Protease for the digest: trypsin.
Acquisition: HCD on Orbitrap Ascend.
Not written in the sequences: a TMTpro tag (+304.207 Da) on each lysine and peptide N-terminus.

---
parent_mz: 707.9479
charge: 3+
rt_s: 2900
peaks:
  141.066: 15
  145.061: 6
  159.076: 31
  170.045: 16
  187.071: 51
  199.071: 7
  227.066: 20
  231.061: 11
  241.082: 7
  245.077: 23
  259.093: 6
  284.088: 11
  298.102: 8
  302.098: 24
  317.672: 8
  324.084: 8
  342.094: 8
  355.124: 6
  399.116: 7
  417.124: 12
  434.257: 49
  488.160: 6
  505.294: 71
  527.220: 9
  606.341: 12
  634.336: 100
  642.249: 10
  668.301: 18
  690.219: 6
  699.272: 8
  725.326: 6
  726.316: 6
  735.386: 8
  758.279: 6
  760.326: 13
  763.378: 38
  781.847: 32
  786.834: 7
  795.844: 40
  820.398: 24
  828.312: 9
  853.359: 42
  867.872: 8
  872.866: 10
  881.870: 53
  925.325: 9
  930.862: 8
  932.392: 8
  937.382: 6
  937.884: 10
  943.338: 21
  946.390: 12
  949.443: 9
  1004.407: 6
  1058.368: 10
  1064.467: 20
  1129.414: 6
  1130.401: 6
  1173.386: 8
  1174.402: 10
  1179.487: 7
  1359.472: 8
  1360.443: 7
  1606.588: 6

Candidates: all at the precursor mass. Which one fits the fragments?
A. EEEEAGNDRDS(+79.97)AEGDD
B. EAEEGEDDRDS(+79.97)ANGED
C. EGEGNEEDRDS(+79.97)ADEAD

B fits best. Ion matches (b and y): 5 for A, 9 for B and 1 for C.

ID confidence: 90%
Ions assigned: b1 at 434.257; b2 at 505.294; b3 at 634.336; b4 at 763.378; b5 at 820.398; b6 at 949.443; b7 at 1064.467; b8 at 1179.487; b9²⁺ at 668.301; y2-H2O at 245.077; y3-H2O at 302.098; y4-NH3 at 417.124; y5-NH3 at 488.160; b11-H3PO4²⁺ at 760.326; b12-H3PO4²⁺ at 795.844; a3 at 606.341; a4 at 735.386; internal EG-CO at 159.076; internal EG at 187.071; internal DD at 231.061; internal EE-H2O at 241.082; internal EE at 259.093